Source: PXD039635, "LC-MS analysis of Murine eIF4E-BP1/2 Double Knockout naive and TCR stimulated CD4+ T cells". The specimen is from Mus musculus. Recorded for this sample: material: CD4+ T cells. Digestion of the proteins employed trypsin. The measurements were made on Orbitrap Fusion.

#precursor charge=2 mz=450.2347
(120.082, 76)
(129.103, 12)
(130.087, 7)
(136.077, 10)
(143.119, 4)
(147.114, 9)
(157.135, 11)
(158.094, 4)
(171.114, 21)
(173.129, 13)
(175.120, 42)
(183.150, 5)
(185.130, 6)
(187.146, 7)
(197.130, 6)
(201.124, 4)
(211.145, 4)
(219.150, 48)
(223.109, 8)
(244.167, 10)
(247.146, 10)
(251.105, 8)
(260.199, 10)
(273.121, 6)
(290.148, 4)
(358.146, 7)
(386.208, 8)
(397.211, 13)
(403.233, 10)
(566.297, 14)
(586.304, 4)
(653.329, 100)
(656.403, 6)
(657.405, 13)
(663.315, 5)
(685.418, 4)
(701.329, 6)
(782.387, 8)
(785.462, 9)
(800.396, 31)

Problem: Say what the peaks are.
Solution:
y1+ +R: 175.120
y2+ +D: 290.148
y3+ +L: 403.233
y4+ +Y: 566.297
y5+ +S: 653.329
y6+ +F: 800.396
b2+ +VF: 247.146
y1-NH3+: 158.094
y2-NH3+: 273.121
y3-NH3+: 386.208
y6-H2O+: 782.387
a2+: 219.150
int. SY-CO: 223.109
int. SY: 251.105
Imm-F: 120.082
Imm-Y: 136.077

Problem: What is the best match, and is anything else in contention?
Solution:
1. VFSYLDR [99%]

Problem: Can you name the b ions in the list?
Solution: b2.

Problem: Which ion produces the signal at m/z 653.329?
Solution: The ion at m/z 653.329 is y5+, corresponding to the last 5 residues (SYLDR), charge 1+.

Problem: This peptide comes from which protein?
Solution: Antigen peptide transporter 2 (Tap2, P36371), residues 442 to 448.

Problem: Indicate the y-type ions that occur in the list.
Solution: y1, y2, y3, y4, y5 and y6.